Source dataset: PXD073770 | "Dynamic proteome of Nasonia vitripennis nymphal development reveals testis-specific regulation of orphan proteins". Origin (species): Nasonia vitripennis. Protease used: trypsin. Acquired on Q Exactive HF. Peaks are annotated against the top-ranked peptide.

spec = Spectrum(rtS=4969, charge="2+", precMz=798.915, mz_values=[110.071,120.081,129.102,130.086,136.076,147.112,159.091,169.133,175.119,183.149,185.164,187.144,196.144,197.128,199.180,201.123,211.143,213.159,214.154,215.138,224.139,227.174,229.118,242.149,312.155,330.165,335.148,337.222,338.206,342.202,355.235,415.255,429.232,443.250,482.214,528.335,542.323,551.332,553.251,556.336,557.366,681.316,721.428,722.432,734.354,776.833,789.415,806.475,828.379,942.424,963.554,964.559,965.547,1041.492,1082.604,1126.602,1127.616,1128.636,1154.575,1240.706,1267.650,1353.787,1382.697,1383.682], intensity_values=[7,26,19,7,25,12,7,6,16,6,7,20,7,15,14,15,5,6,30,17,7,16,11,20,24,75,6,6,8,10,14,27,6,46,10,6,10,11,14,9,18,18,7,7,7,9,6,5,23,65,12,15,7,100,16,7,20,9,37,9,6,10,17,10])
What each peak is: 175.119 -> y1 | 335.148 -> y2 | 482.214 -> y3 | 553.251 -> y4 | 681.316 -> y5 | 828.379 -> y6 | 942.424 -> y7 | 1041.492 -> y8 | 1154.575 -> y9 | 1267.650 -> y10 | 1382.697 -> y11 | 215.138 -> b2 | 330.165 -> b3 | 443.250 -> b4 | 556.336 -> b5 | 197.128 -> b2-H2O | 312.155 -> b3-H2O | 187.144 -> a2 | 415.255 -> a4 | 528.335 -> a5 | 185.164 -> internal IV-CO | 199.180 -> internal LI-CO | 201.123 -> internal DL-CO | 213.159 -> internal IV | 227.174 -> internal LI | 229.118 -> internal DL | 342.202 -> internal DLI | 120.081 -> immonium F
ID: ITDLIVNFQAFC[+57.0215]R, 99%
Modifications: carbamidomethylation on C12
Formula: C72H113N19O20S
Calculated monoisotopic mass: 1595.8130 Da
Explained intensity: 63%
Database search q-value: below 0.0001
Precursor neutral mass: 1595.815 Da